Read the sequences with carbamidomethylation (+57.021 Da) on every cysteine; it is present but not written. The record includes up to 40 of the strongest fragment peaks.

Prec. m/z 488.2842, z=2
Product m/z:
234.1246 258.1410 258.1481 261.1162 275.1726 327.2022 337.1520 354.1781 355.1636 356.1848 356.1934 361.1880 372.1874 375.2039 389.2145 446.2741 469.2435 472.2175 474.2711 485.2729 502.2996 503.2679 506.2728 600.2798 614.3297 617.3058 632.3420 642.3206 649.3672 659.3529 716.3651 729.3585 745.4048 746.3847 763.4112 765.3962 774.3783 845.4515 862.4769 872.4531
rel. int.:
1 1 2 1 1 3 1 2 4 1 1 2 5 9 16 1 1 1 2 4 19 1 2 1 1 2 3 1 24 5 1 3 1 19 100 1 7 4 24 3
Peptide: LVNFLNQK
Estimated confidence: very strong
Modifications: none; Intensity explained: 84%; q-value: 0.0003; Observed mass: 974.554 Da; Stretches of unproven order: Q7-K8
Marked peaks: y2 275.17 | y3 389.21 | y4 502.30 | y5 649.37 | y6 763.41 | y7 862.48 | b3 327.20 | b4 474.27 | y2-17 258.15 | y3-17 372.19 | y4-17 485.27 | y5-17 632.34 | y6-17 746.38 | y7-17 845.45 | a4 446.27 | int. LNQ 356.19 | int. VNF 361.19 | int. NFL 375.20

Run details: The material is from Chryseobacterium nematophagum. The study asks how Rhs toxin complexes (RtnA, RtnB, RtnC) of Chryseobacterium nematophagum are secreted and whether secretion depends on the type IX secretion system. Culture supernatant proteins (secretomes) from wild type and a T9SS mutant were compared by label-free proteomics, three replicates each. Experimental condition: material: culture supernatant (secreted proteins); time: overnight culture; extract: TCA precipitation. Protease used: trypsin. Instrument = timsTOF HT.